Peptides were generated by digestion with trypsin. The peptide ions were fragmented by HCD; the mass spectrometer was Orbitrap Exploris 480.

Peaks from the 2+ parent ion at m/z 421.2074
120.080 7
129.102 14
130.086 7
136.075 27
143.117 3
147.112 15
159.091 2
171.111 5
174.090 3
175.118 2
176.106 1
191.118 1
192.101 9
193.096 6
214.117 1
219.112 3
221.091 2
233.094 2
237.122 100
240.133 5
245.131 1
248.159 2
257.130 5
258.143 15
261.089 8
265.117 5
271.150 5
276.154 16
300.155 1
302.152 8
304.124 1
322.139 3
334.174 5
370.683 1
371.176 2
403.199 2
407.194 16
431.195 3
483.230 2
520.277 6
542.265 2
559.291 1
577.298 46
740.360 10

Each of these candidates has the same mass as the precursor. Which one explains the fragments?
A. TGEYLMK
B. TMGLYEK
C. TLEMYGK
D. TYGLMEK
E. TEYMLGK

Answer: D

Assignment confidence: 99%
Peak identities: 237.122 (a2); 577.298 (y5); 136.075 (Imm-Y); 407.194 (y3); 276.154 (y2); 258.143 (y2-H2O); 147.112 (y1); 129.102 (y1-H2O); 740.360 (y6); 261.089 (int(ME)); 302.152 (int(GLM)); 130.086 (y1-NH3); 193.096 (int(YG-CO)); 520.277 (y4); 334.174 (int(YGL)); 171.111 (int(GL)); 265.117 (b2); 143.117 (int(GL-CO)); 322.139 (b3); 431.195 (int(GLME)); 221.091 (int(YG)); 233.094 (int(ME-CO)); 245.131 (int(LM)); 370.683 (y6++); 559.291 (y5-H2O); 304.124 (b3-H2O)